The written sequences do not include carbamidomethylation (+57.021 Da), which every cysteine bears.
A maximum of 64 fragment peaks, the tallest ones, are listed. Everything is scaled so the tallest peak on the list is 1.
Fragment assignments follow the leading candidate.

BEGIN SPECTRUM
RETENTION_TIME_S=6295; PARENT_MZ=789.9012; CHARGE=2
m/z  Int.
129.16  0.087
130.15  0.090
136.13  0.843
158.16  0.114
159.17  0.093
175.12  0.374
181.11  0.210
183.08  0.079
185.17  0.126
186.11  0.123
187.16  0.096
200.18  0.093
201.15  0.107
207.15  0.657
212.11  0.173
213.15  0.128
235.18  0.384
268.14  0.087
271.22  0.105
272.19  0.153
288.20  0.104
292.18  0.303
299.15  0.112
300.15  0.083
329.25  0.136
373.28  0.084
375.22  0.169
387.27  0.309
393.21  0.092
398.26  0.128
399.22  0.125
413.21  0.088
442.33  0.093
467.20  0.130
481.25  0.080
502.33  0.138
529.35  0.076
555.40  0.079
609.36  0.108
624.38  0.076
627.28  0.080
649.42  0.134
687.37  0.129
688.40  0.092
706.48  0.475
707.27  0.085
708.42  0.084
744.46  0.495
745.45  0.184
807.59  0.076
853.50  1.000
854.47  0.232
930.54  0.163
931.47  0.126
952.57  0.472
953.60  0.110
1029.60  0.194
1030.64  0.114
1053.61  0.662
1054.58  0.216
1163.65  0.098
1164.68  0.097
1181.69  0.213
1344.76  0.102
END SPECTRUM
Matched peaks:
- imm Y, 136.13
- y1-NH3, 158.16
- y1, 175.12
- a2, 207.15
- b2, 235.18
- y2-NH3, 271.22
- y2, 288.20
- y3, 387.27
- b3, 398.26
- y4, 502.33
- b5-H2O, 609.36
- b5, 627.28
- y5, 649.42
- y6, 706.48
- y7, 853.50
- y7 13C, 854.47
- b8, 930.54
- y8, 952.57
- y8 13C, 953.60
- y9, 1053.61
- y9 13C, 1054.58
- y10-H2O, 1163.65
- y10, 1181.69
- y11, 1344.76
Putative peptide: SFYQTVFGFDVLR
Estimated confidence: near certain
Chemical formula: C76H107N17O20
Intensity explained: 59%
Bonds covered: 11 of 12
Observed mass: 1577.788 Da
Stretches of unproven order: S1-F2

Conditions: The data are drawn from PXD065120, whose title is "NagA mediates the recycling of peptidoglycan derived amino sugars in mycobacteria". Sample origin: Mycolicibacterium smegmatis. The digestion used trypsin. MS instrument: Orbitrap Fusion. MS2 resolution: low (0.5 m/z tolerance).